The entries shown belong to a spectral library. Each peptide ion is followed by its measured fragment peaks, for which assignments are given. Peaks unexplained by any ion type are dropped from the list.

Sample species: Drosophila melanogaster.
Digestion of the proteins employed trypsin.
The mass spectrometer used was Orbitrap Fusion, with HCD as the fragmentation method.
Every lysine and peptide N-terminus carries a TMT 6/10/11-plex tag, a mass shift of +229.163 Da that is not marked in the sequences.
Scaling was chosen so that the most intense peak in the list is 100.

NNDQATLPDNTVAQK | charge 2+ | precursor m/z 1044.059
1. 230.170: 77 = cleaved tag
2. 316.217: 7 = a1
3. 327.129: 8 = internal PDN
4. 344.212: 21 = b1
5. 376.275: 44 = y1
6. 428.176: 8 = internal PDNT
7. 430.260: 6 = a2
8. 458.255: 13 = b2
9. 487.306: 7 = y2-NH3
10. 504.333: 36 = y2
11. 527.245: 4 = internal PDNTV
12. 556.255: 7 = b3-NH3
13. 573.282: 100 = b3
14. 575.370: 58 = y3
15. 598.282: 3 = internal PDNTVA
16. 673.345: 10 = a4
17. 674.438: 15 = y4
18. 684.313: 3 = b4-NH3
19. 701.340: 41 = b4
20. 744.382: 14 = a5
21. 755.349: 4 = b5-NH3
22. 772.377: 41 = b5
23. 775.486: 9 = y5
24. 845.430: 13 = a6
25. 855.414: 24 = b6-H2O
26. 872.503: 4 = y6-NH3
27. 873.424: 59 = b6
28. 889.529: 27 = y6
29. 958.514: 16 = a7
30. 968.498: 19 = b7-H2O
31. 986.508: 45 = b7
32. 1004.557: 4 = y7
33. 1035.549: 8 = precursor-NH3^2+
34. 1036.048: 13 = precursor-NH3^2+ 13C
35. 1083.600: 3 = y8-H2O
36. 1084.586: 6 = y8-NH3
37. 1101.607: 59 = y8
38. 1198.587: 10 = b9
39. 1214.691: 8 = y9
40. 1312.629: 3 = b10
41. 1313.631: 3 = b10 13C
42. 1315.739: 5 = y10
43. 1316.742: 7 = y10 13C
44. 1386.773: 4 = y11
45. 1387.777: 4 = y11 13C
Conf.: 99%

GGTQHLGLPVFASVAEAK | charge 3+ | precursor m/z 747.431
1. 120.081: 8 = imm. F
2. 169.133: 23 = internal PV-CO
3. 197.128: 22 = internal PV
4. 230.170: 50 = cleaved tag
5. 344.196: 13 = internal PVF
6. 355.692: 70 = b5^2+
7. 376.275: 50 = y1
8. 412.234: 25 = b6^2+
9. 415.233: 6 = internal PVFA
10. 440.744: 100 = b7^2+
11. 445.259: 9 = b3
12. 447.312: 41 = y2
13. 497.286: 51 = b8^2+
14. 502.264: 4 = internal PVFAS
15. 545.323: 10 = a4
16. 545.812: 7 = b9^2+
17. 558.345: 4 = y3-H2O
18. 573.318: 80 = b4
19. 576.354: 34 = y3
20. 595.346: 11 = b10^2+
21. 647.391: 65 = y4
22. 668.880: 5 = b11^2+
23. 669.383: 7 = b11^2+ 13C
24. 682.382: 11 = a5
25. 710.376: 34 = b5
26. 738.911: 5 = b13-H2O^2+
27. 823.461: 13 = b6
28. 833.492: 29 = y6
29. 880.482: 29 = b7
30. 904.528: 25 = y7
31. 965.571: 18 = a8
32. 993.566: 30 = b8
33. 1051.596: 21 = y8
34. 1150.664: 5 = y9
35. 1247.716: 18 = y10
Conf.: 99%

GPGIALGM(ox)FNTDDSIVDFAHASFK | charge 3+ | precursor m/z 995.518
1. 120.081: 25 = imm. F
2. 181.108: 5 = internal AH-CO
3. 209.103: 14 = internal AH
4. 216.097: 4 = internal NT
5. 230.169: 85 = cleaved tag
6. 287.191: 13 = b1
7. 376.274: 65 = y1
8. 409.739: 20 = y5^2+
9. 441.264: 11 = b3
10. 445.258: 4 = y6^2+
11. 523.343: 21 = y2
12. 526.354: 21 = a4
13. 554.348: 48 = b4
14. 597.393: 5 = a5
15. 610.374: 85 = y3
16. 625.385: 83 = b5
17. 663.402: 4 = y4-H2O
18. 681.411: 100 = y4
19. 710.477: 6 = a6
20. 738.469: 47 = b6
21. 795.490: 36 = b7
22. 818.470: 53 = y5
23. 878.528: 18 = b8-CH4SO
24. 889.508: 24 = y6
25. 942.526: 27 = b8
26. 1025.595: 14 = b9-CH4SO
27. 1036.579: 20 = y7
28. 1089.594: 6 = b9
29. 1139.638: 5 = b10-CH4SO
30. 1151.602: 28 = y8
31. 1203.632: 6 = b10
32. 1250.671: 14 = y9
33. 1355.714: 4 = b12-CH4SO
34. 1470.739: 4 = b13-CH4SO
35. 1557.765: 5 = b14-CH4SO
Conf.: 90%

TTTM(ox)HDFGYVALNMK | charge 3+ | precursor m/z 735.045
1. 120.081: 16 = imm. F
2. 136.076: 25 = imm. Y
3. 230.170: 89 = cleaved tag
4. 376.275: 100 = y1
5. 409.206: 14 = b5^2+
6. 432.265: 10 = b2
7. 444.265: 21 = y6-NH3^2+
8. 466.720: 77 = b6^2+
9. 507.315: 32 = y2
10. 515.302: 10 = b3-H2O
11. 533.312: 41 = b3
12. 540.254: 20 = b7^2+
13. 568.765: 60 = b8^2+
14. 616.349: 34 = b4-CH4SO
15. 621.358: 54 = y3
16. 650.296: 15 = b9^2+
17. 650.798: 16 = b9^2+ 13C
18. 680.348: 33 = b4
19. 805.479: 59 = y5
20. 868.435: 10 = b6-CH4SO
21. 904.548: 22 = y6
Conf.: 99%

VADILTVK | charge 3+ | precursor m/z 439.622
1. 230.170: 12 = cleaved tag
2. 301.243: 3 = a1
3. 329.238: 6 = b1
4. 359.249: 1 = y1-NH3
5. 376.275: 39 = y1
6. 400.275: 6 = b2
7. 475.343: 21 = y2
8. 515.302: 100 = b3
9. 558.381: 1 = y3-H2O
10. 576.391: 25 = y3
11. 600.391: 5 = a4
12. 628.386: 28 = b4
13. 671.465: 2 = y4-H2O
14. 689.475: 1 = y4
15. 741.470: 5 = b5
16. 824.508: 3 = b6-H2O
Conf.: 99%